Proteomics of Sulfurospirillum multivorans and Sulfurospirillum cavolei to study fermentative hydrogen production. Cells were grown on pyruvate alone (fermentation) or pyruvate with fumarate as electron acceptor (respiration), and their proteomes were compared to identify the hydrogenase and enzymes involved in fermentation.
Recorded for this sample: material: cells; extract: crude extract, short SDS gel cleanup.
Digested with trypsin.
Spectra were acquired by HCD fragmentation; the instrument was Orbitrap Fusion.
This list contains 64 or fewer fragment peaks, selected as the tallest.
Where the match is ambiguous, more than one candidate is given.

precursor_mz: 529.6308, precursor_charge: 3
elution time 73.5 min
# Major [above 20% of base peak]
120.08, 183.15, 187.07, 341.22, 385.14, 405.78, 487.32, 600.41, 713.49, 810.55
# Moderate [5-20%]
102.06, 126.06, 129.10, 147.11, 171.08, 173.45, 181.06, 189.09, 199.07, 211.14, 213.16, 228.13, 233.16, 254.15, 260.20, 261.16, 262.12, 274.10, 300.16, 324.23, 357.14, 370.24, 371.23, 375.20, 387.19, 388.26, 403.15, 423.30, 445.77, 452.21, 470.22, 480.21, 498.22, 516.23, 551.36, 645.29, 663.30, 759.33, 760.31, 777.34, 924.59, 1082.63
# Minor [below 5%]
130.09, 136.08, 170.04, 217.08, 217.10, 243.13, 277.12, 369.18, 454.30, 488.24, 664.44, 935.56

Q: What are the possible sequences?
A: ESGEIFNPLLVQLK, probability 99%

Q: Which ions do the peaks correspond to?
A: 600.41 [y5], 810.55 [y7], 120.08 [F immonium], 487.32 [y4], 405.78 [y7 2+], 187.07 [int. GE], 385.14 [b4-H2O], 713.49 [y6], 341.22 [int. LVQ], 183.15 [int. PL-CO], 498.22 [b5-H2O], 388.26 [y3], 262.12 [int. FN], 777.34 [b7], 260.20 [y2], 199.07 [b2-H2O], 403.15 [b4], 516.23 [b5], 371.23 [y3-NH3], 211.14 [int. PL], 129.10 [y1-H2O], 274.10 [b3], 370.24 [y3-H2O], 645.29 [b6-H2O], 147.11 [y1], 228.13 [int. VQ], 300.16 [int. GEI], 760.31 [b7-NH3], 551.36 [int. PLLVQ], 924.59 [y8], 663.30 [b6], 233.16 [int. IF-CO], 324.23 [int. PLL], 375.20 [int. IFN], 759.33 [b7-H2O], 387.19 [int. SGEI], 189.09 [a2], 261.16 [int. IF], 423.30 [int. PLLV], 213.16 [int. LV], 102.06 [a1], 664.44 [int. PLLVQL], 454.30 [int. LLVQ], 217.08 [b2], 243.13 [int. EI], 488.24 [a5], 130.09 [y1-NH3]

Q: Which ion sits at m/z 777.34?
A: The ion at m/z 777.34 is b7, corresponding to the first 7 residues (ESGEIFN), charge 1+.

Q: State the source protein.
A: Methyl-accepting chemotaxis protein (SMUL_0810, A0AA86DXJ5, Sulfurospirillum multivorans), residues 151 to 164.

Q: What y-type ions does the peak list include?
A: y1, y2, y3, y4, y5, y6, y7 and y8.

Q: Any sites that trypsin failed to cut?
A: There are none.